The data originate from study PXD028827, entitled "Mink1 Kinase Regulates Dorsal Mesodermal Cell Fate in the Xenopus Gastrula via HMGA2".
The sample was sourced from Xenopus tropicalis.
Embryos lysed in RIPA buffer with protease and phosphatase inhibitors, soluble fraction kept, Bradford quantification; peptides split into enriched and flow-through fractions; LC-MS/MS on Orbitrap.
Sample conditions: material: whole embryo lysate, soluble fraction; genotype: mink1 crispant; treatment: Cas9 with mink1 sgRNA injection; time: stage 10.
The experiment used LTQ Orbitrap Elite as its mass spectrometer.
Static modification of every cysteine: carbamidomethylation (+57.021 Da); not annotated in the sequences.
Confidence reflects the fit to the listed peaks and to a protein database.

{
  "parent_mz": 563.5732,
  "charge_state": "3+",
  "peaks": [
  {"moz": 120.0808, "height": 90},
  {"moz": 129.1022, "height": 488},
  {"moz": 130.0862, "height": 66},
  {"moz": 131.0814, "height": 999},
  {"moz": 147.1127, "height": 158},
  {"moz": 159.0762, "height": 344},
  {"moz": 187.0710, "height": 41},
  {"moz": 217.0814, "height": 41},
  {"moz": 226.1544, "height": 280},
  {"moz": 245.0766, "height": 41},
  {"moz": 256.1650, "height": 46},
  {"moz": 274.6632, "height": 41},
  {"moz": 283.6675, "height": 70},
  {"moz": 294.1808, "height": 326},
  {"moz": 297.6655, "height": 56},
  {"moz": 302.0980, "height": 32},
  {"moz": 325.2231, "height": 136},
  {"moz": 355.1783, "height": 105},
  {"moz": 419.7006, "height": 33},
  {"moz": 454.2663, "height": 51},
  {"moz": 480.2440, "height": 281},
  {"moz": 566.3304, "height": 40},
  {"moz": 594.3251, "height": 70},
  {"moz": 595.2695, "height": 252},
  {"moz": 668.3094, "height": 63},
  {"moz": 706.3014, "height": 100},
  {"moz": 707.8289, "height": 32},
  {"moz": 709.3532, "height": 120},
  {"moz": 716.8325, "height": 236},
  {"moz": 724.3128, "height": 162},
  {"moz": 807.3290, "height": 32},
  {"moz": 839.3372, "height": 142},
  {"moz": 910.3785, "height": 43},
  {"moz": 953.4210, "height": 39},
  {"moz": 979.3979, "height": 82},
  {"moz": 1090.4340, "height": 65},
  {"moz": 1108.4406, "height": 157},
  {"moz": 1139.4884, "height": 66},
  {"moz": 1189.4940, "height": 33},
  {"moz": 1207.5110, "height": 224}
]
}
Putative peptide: SAPKVES(+79.97)ADEDGEFK (prob. 99%)
Bonds covered: 8 of 14
Observed mass: 1687.698 Da
Peak annotations:
147.11,y1
294.18,y2
480.24,y4
595.27,y5
724.31,y6
839.34,y7
910.38,y8
159.08,b2
129.10,y1-H2O
130.09,y1-NH3
706.30,y6-H2O
979.40,y9-H3PO4
1108.44,y10-H3PO4
1207.51,y11-H3PO4
668.31,y12-H3PO4++
716.83,y13-H3PO4++
594.33,b6-H2O
297.67,b6-H2O++
131.08,a2
187.07,int(AD)
217.08,int(DE-CO)
226.15,int(PK)
245.08,int(DE)
302.10,int(EDG)
325.22,int(PKV)
454.27,int(PKVE)
120.08,Imm-F